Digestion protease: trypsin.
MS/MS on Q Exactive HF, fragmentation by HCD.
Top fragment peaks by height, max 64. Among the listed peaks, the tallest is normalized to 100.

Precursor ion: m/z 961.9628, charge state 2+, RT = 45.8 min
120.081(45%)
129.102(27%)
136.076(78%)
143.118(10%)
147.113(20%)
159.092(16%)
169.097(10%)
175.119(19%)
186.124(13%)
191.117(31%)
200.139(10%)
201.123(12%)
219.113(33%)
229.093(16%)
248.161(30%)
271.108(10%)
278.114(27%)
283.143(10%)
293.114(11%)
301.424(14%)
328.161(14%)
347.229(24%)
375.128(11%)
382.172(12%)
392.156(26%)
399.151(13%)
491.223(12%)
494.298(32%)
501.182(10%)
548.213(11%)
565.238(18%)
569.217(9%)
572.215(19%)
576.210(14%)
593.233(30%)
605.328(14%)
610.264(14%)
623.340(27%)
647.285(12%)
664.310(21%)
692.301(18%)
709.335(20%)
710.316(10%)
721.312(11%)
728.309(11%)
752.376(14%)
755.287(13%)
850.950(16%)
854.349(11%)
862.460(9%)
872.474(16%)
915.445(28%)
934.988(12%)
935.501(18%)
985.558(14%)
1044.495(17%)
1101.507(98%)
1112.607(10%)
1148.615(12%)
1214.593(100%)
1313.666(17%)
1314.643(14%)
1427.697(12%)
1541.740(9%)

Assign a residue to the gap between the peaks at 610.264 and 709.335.
With a residue mass of 99.068, valine (V) matches the gap of 99.071.

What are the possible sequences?
AFYNNVLGEYEEFVTK
Certainty: confident

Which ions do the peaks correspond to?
{"120.081": "Imm-F", "129.102": "y1-H2O", "136.076": "Imm-Y", "147.113": "y1", "191.117": "a2", "201.123": "int. VT", "219.113": "b2", "229.093": "int. NN", "248.161": "y2", "278.114": "int. YN", "293.114": "int. EY", "328.161": "int. NNV", "347.229": "y3", "382.172": "b3", "392.156": "int. YNN", "491.223": "int. YNNV", "494.298": "y4", "593.233": "b5-NH3", "605.328": "y5-H2O", "610.264": "b5", "623.340": "y5", "692.301": "b6-NH3", "709.335": "b6", "752.376": "y6", "915.445": "y7", "1044.495": "y8", "1101.507": "y9", "1214.593": "y10", "1313.666": "y11", "1427.697": "y12", "1541.740": "y13"}

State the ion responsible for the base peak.
The ion observed at m/z 1214.593 is y10. It represents the last 10 residues (LGEYEEFVTK), charge 1+.